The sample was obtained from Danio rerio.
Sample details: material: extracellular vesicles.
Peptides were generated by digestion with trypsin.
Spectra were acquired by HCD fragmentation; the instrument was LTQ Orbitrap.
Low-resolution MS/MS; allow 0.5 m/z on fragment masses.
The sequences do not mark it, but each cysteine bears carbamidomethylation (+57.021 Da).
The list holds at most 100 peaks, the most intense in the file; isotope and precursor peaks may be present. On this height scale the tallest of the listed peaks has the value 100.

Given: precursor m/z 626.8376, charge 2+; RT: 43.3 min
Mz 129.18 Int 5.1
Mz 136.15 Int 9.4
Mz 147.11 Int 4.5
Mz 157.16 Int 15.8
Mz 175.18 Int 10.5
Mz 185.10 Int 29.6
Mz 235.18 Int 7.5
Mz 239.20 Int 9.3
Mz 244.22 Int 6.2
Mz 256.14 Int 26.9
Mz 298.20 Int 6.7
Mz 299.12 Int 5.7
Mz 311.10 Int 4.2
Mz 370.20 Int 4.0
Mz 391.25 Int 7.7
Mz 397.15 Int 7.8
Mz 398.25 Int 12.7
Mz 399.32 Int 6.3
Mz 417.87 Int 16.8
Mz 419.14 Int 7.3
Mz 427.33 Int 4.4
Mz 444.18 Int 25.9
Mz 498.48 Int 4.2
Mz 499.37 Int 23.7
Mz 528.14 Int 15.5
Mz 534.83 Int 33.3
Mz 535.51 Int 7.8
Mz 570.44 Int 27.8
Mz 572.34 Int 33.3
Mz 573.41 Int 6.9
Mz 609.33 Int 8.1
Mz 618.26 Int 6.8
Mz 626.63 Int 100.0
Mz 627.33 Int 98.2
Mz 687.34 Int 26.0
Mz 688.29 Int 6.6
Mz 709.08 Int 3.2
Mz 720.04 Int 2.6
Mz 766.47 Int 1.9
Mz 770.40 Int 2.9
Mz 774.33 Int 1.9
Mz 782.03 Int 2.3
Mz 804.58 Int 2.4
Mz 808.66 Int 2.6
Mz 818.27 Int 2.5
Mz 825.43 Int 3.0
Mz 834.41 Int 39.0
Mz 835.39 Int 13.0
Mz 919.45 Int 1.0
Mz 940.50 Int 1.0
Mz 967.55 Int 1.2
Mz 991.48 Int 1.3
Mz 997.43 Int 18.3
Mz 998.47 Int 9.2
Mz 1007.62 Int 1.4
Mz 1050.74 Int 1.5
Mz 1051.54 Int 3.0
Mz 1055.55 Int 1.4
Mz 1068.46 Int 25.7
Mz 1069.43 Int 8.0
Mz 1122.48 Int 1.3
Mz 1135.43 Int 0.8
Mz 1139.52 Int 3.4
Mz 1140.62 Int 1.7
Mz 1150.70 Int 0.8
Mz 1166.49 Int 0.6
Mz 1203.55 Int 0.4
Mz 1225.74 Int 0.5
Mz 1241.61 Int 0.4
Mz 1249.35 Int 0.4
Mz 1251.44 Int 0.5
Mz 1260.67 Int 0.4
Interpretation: LAAYFDKPTAR, 99%
Molecular formula: C58H89N15O16
Error: -0.4 ppm
Matched intensity: 54%
Cleavages seen: 9 of 10
Observed mass: 1251.661 Da
Cleavage: one end was not made by the enzyme
Residues whose order the peaks leave open: P8-T9
Assigned peaks: y1 (175.18), y4 (444.18), y5 (572.34), y6 (687.34), y7 (834.41), y7^2 (417.87), y8 (997.43), y8^2 (499.37), y9 (1068.46), y9^2 (534.83), y10 (1139.52), y10^2 (570.44), b2 (185.10), b3 (256.14), b4 (419.14), b9 (1007.62), y9-NH3 (1051.54), y10-NH3 (1122.48), a4 (391.25), a2 or y1-H2O (157.16), Imm-Y (136.15), y5 iso1 (573.41), y6 iso1 (688.29), y7 iso1 (835.39), y8 iso1 (998.47), y9 iso1 (1069.43), y10 iso1 (1140.62)